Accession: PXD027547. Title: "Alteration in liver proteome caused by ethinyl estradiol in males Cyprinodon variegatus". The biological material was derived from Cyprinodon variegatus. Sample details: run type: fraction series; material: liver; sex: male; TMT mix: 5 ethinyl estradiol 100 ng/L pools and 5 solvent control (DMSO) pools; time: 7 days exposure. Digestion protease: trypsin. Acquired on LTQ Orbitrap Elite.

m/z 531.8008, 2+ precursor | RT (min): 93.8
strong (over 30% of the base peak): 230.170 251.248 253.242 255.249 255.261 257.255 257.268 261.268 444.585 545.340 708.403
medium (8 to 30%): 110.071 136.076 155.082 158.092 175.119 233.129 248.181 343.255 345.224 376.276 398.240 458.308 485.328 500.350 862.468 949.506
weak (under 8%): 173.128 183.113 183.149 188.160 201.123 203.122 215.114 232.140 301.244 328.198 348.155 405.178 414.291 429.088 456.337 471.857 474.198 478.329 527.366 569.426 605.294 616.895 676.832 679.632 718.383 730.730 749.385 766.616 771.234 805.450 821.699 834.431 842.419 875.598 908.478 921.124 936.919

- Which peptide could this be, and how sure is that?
  - LSGPYSIIGR: confident, 99%

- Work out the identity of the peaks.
  175.119 -> y1 +R | 232.140 -> y2 +G | 345.224 -> y3 +I | 458.308 -> y4 +I | 545.340 -> y5 +S | 708.403 -> y6 +Y | 805.450 -> y7 +P | 862.468 -> y8 +G | 949.506 -> y9 +S | 201.123 -> b2 +LS | 605.294 -> b6 | 718.383 -> b7 +I | 158.092 -> y1-NH3 | 215.114 -> y2-NH3 | 328.198 -> y3-NH3 | 183.113 -> b2-H2O | 173.128 -> a2 | 348.155 -> PYS internal | 405.178 -> SGPY internal | 136.076 -> Y immonium